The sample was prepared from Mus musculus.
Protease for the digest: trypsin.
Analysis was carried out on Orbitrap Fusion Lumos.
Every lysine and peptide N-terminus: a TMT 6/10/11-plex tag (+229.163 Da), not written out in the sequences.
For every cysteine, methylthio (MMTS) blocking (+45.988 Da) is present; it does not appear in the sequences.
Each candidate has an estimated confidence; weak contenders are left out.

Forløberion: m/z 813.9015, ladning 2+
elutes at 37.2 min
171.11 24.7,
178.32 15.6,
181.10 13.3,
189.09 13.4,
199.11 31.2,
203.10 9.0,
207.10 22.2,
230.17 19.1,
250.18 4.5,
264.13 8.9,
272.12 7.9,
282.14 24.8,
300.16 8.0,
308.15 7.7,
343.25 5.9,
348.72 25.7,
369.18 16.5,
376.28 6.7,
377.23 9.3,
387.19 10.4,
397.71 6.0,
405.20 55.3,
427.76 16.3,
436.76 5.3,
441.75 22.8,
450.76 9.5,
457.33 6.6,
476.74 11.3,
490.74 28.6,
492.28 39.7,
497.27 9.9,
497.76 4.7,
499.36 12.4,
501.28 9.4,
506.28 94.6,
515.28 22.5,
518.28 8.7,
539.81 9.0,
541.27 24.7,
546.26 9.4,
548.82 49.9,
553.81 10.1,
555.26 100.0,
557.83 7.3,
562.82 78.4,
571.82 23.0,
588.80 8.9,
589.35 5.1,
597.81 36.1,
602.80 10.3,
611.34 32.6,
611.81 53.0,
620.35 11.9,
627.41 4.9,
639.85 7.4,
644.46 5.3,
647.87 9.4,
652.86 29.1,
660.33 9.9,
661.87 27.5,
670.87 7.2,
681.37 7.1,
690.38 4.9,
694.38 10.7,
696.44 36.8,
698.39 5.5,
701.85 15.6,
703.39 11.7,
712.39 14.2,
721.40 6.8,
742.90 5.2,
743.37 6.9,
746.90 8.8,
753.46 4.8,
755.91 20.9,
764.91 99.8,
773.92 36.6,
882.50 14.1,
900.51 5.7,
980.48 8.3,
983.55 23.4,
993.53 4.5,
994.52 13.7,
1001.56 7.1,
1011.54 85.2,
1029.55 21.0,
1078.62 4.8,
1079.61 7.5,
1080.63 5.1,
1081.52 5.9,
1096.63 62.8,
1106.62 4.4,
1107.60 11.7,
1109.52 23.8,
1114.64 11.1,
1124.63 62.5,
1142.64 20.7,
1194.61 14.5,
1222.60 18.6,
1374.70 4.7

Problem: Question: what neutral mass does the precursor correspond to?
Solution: That works out to 1625.788 Da: (m/z − 1.00728) × 2.

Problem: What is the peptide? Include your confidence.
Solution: LRQS(ph)GEELPTTS, 0.99

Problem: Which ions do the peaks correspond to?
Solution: b7^2 555.26; precursor-H3PO4^2 764.91; b7-H3PO4^2 506.28; b7-H3PO4 1011.54; b8-H3PO4^2 562.82; b8-H3PO4 1124.63; y4 405.20; b8^2 611.81; b4-H3PO4 696.44; b9-H3PO4^2 611.34; internal-PT 199.11; b6^2 490.74; b10-H3PO4^2 661.87; internal-PTT-H2O 282.14; internal-PT-CO 171.11; b7 1109.52; b6-H3PO4^2 441.75; y2 207.10; tag ion 230.17; b8 1222.60; b10-H2O^2 701.85; a8 1194.61; b11-H3PO4^2 712.39; b6-H3PO4 882.50; y2-H2O 189.09; internal-PT-H2O 181.10; b2 499.36; y4-H2O 387.19; b8-H2O^2 602.80; b9^2 660.33; b7-H2O^2 546.26; internal-TT 203.10; y5 518.28; b6 980.48; internal-PTT 300.16; y3 308.15; a7 1081.52; b1 343.25; b3 627.41; b5-H3PO4 753.46

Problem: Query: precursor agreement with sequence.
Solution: Calculated m/z 813.9005 implies an error of +1.2 ppm.

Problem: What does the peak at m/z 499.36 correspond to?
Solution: m/z 499.36 represents b2, namely the first 2 residues (LR), charge 1+.

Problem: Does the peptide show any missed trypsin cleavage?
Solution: Number missed: 1, directly after R2.